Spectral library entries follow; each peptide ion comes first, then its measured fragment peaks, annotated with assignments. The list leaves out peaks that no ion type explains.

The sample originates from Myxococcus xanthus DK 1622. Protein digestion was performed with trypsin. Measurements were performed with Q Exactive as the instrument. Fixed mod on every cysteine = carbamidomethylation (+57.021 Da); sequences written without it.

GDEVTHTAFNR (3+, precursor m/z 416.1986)
88.040	17	Imm-D
102.055	56	Imm-E
110.072	84	Imm-H
112.087	18	Imm-R-NH3
120.081	25	Imm-F
145.061	63	a2
158.092	13	y1-NH3
173.056	67	b2
173.129	13	internal VT-CO
175.119	60	y1
183.113	24	internal VT-H2O
201.123	45	internal VT
211.120	9	internal TH-CO
217.082	20	internal DE-CO
229.117	15	internal EV
239.114	64	internal TH
245.077	8	internal DE
272.135	10	y2-NH3
289.162	16	y2
302.098	10	b3
364.185	61	y6-H2O(2+)
373.191	61	y6(2+)
423.715	41	y7(2+)
436.230	30	y3
464.243	8	y8-H2O(2+)
473.250	20	y8(2+)
507.268	47	y4
528.763	29	y9-H2O(2+)
590.307	24	y5-H2O
608.315	100	y5
745.374	25	y6
846.424	18	y7
P(correct): 99%

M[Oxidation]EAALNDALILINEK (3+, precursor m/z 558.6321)
129.102	100	y1-H2O
130.087	33	y1-NH3
147.113	56	y1
213.087	8	b2-CH4SO
258.145	12	y2-H2O
276.155	13	y2
277.086	11	b2
348.121	40	b3
373.172	12	y3-NH3
390.200	54	y3
419.160	46	b4
470.259	9	internal LINE
503.282	63	y4
532.244	22	b5
616.369	70	y5
729.453	54	y6
761.315	26	b7
815.327	9	b8-NH3
832.350	12	b8
842.537	12	y7
P(correct): 99%